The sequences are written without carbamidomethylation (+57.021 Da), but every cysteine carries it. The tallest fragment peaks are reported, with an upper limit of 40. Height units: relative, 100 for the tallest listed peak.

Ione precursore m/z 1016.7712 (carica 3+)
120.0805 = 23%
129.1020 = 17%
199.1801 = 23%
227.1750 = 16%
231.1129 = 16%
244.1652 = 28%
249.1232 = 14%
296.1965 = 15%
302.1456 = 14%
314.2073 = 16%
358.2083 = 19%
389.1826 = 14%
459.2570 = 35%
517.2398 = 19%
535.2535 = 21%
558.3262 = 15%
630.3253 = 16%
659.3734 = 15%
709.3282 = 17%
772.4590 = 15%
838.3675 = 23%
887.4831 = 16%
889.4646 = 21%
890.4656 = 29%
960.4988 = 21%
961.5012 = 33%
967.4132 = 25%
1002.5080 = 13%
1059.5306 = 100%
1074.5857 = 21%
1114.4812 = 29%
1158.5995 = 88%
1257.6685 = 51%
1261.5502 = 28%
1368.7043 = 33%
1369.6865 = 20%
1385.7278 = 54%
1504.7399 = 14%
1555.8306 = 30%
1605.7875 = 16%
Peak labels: imm. F = 120.08, y6 = 709.33, y7 = 838.37, y8 = 967.41, y9 = 1114.48, y10 = 1261.55
Suggested sequence: EKPACNAQELEECDIFFEESSSLCR 60%
Precursor neutral mass: 3047.292 Da

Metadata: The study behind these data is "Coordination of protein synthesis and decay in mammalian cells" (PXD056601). Species: Mus musculus. Proteolytic enzyme: trypsin. Data were collected with HCD fragmentation on Orbitrap Exploris 480.